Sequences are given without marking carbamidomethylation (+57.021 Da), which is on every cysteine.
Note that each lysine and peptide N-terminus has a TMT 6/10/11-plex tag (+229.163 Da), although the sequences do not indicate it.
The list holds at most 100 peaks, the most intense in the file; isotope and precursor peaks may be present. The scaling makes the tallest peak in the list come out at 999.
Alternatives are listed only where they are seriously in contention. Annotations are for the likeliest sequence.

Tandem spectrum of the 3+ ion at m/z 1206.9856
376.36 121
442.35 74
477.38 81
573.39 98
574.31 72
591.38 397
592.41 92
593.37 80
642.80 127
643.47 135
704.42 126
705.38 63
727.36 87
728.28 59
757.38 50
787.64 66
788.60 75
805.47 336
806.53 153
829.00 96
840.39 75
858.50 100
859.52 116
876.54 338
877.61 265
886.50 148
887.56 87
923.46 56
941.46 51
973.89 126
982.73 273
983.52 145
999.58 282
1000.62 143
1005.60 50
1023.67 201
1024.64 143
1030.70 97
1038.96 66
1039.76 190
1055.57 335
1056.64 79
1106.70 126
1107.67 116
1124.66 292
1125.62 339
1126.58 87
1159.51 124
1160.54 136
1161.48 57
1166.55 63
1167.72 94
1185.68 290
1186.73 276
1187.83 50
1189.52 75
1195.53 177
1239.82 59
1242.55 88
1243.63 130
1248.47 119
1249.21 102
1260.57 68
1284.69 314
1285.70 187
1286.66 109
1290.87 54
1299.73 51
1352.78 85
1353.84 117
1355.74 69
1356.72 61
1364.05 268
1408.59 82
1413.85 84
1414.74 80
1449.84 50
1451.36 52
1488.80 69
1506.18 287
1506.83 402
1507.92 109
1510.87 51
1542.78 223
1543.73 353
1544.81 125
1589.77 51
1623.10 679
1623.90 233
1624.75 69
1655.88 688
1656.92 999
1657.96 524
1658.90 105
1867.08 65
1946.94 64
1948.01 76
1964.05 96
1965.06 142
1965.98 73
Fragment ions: 376.36 -> y1, 442.35 -> b2, 477.38 -> y2, 573.39 -> y3-H2O, 591.38 -> y3, 592.41 -> y3 isotope, 704.42 -> y4, 705.38 -> y4 isotope, 757.38 -> b5, 805.47 -> y5, 806.53 -> y5 isotope, 858.50 -> y6-H2O or a6, 859.52 -> y6-NH3, 876.54 -> y6, 886.50 -> b6, 887.56 -> b6 isotope, 982.73 -> y16++, 999.58 -> b7, 1000.62 -> b7 isotope, 1005.60 -> y7-H2O, 1023.67 -> y7, 1024.64 -> y7 isotope, 1038.96 -> y17++, 1056.64 -> b8, 1106.70 -> y8-H2O, 1124.66 -> y8, 1167.72 -> b9-H2O, 1185.68 -> b9, 1248.47 -> b21++, 1284.69 -> b10, 1285.70 -> b10 isotope, 1352.78 -> y10, 1413.85 -> b11, 1414.74 -> b11 isotope, 1510.87 -> y12, 1542.78 -> b12, 1589.77 -> y27++, 1655.88 -> b13, 1867.08 -> y15, 1946.94 -> y16-NH3, 1948.01 -> y16-NH3 isotope, 1964.05 -> y16, 1965.06 -> y16 isotope
Rank 1: LVTVDEIGEVEELPLNESADITFATLNTK
Reliability: 99%
Modified residues: only the fixed ones; Elemental formula: C155[13C]8H266N34[15N]2O55; Precursor error: +0.5 ppm; Cleavages seen: 21 of 28; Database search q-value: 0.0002; Measured neutral mass: 3617.935 Da

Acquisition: Sample species: Homo sapiens. Sample conditions: fraction: 2. The peptides result from digestion with trypsin. Setup: Orbitrap Fusion Lumos, CID. MS2 resolution: low (0.5 m/z tolerance).